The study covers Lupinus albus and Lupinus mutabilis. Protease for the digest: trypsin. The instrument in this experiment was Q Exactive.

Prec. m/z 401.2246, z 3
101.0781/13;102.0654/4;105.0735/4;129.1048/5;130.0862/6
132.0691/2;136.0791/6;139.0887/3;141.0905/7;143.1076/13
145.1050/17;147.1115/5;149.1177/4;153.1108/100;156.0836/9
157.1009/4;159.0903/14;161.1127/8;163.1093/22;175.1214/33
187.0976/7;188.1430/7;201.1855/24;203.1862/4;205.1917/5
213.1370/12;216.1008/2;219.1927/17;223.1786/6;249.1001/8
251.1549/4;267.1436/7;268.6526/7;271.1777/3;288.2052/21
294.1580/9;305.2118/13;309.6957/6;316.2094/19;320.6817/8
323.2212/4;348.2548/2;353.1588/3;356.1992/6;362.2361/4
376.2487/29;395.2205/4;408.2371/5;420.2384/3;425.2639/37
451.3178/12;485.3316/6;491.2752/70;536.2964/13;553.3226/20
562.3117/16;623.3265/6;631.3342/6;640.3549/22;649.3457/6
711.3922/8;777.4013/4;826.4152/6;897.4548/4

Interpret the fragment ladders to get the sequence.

The precursor's neutral mass is 1200.652 Da, given m/z 401.2246 and charge 3+.

y series (read from the C-terminus; start 19.018, water plus a proton):
y1 175.1214: +156.1036 = R
y2 288.2052: +113.0838 = L/I
y3 425.2639: +137.0587 = H
y4 553.3226: +128.0587 = Q
y5 640.3549: +87.0323 = S
y6 711.3922: +71.0373 = A
y7 826.4152: +115.0230 = D
Whole peptide (MH+) minus the last y ion: 375.24 = A with the terminal +304.21

b-ion ladder, read starting at the N-terminus, from a single proton (1.007):
b1 376.2487: +375.2414 = A with the terminal +304.21
b2 491.2752: +115.0265 = D
b3 562.3117: +71.0365 = A
b4 649.3457: +87.0340 = S
b5 777.4013: +128.0556 = Q
Beyond the last b ion, up to the whole peptide (MH+, less water): 406.25 = an unread stretch

Answer: the peptide is (+304.21)-ADASQHLR, with calculated mass 1200.652 Da. The steps do not tell L from I, so the letters chosen there are not shown by the ladders.

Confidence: very high
Ions assigned: y1+ 175.1214, y3++ 213.1370, int(SQ) 216.1008, y4-NH3++ 268.6526, y2-NH3+ 271.1777, y2+ 288.2052, cleaved tag 305.2118, y5++ 320.6817, a1+ 348.2548, int(SQH) 353.1588, y6++ 356.1992, b1+ 376.2487, p-H2O+++ 395.2205, y3-NH3+ 408.2371, y3+ 425.2639, b2+ 491.2752, y4-NH3+ 536.2964, y4+ 553.3226, b3+ 562.3117, y5-NH3+ 623.3265, b4-H2O+ 631.3342, y5+ 640.3549, b4+ 649.3457, y6+ 711.3922, b5+ 777.4013, y7+ 826.4152